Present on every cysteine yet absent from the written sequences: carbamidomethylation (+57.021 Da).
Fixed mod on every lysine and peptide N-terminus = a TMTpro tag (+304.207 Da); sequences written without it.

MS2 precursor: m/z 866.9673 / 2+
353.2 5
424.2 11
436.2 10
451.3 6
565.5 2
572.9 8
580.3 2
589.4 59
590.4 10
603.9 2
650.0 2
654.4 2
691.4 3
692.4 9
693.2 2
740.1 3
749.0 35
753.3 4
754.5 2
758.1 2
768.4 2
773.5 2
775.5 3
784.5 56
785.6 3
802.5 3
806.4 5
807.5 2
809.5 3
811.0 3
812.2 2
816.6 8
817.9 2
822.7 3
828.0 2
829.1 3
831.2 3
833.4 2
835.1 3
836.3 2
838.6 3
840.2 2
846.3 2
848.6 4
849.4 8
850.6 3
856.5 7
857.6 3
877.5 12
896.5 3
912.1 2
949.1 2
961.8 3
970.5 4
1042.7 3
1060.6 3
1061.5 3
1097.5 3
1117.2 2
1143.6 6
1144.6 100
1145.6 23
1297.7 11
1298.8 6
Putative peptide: MPGTDAPGIPAALAF [fairly confident, 90%]
Chemical formula: C73[13C]7H126N16[15N]2O22S | Precursor error: +0.6 ppm | Neutral mass: 1731.920 Da | Peptide ends: one end was not made by the enzyme
Peak assignments: 589.4 is y6, 856.5 is y9, 1042.7 is y11, 1143.6 is y12, 1297.7 is y14, 436.2 is b1, 590.4 is b3, 691.4 is b4, 806.4 is b5, 877.5 is b6, 1144.6 is b9, 849.4 is a6, 807.5 is b5 iso1, 857.6 is y9 iso1, 1145.6 is b9 iso1, 1298.8 is y14 iso1

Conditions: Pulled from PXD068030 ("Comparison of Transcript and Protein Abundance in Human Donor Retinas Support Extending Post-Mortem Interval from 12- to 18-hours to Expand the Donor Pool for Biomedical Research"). Species of origin: Homo sapiens. Recorded for this sample: material: retina (macular punch inferior to fovea); mixed in multiplex: post-mortem interval 12 h and 18 h, 7 donors; fraction: high pH fraction 27% acetonitrile. The enzyme used for digestion was trypsin. Instrument: Orbitrap Eclipse; fragmentation: CID. MS2 resolution: low (0.5 m/z tolerance).